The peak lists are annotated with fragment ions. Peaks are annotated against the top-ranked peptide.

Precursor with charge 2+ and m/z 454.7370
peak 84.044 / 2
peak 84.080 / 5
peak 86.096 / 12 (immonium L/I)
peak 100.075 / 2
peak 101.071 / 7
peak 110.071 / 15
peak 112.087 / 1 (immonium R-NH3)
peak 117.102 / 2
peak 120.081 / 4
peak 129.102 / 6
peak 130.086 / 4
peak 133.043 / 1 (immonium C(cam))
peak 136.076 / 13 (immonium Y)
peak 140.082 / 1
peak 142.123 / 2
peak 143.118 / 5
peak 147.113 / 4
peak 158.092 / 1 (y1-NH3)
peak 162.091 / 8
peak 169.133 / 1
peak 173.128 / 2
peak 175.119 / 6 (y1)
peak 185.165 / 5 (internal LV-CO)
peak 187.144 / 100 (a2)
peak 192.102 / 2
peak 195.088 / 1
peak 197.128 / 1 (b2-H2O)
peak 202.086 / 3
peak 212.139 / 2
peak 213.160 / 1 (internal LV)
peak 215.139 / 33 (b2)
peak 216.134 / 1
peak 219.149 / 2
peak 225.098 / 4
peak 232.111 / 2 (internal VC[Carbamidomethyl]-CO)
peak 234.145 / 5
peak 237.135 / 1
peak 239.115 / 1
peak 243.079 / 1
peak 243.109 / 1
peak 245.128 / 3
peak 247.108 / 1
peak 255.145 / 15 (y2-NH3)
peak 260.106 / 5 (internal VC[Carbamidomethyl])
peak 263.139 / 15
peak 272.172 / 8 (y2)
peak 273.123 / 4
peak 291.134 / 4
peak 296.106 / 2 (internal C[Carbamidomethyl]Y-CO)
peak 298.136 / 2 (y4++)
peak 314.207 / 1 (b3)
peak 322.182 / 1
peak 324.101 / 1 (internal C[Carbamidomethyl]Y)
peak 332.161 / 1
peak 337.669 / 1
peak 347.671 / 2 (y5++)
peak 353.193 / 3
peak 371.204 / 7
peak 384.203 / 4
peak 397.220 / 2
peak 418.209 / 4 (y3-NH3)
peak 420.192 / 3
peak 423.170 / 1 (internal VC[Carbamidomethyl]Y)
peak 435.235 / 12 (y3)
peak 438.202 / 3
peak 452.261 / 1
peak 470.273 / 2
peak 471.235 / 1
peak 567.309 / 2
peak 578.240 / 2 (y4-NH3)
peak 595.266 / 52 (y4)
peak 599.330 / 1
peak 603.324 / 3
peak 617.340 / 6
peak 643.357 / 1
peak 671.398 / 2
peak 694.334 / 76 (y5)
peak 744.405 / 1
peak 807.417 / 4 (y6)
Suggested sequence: TLVC[Carbamidomethyl]YPR, 99%
Chemical formula: C40H65N11O11S
Calculated monoisotopic mass: 907.4586 Da
Share of listed intensity explained: 68%
Backbone bonds with an ion: 6 of 6
Order not fixed by the main ion series: none

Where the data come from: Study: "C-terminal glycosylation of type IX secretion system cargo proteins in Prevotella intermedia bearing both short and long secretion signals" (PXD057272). Source species: Prevotella intermedia ATCC 25611 = DSM 20706. Cleaved with trypsin. The mass spectrometer used for acquisition was Orbitrap Fusion Lumos.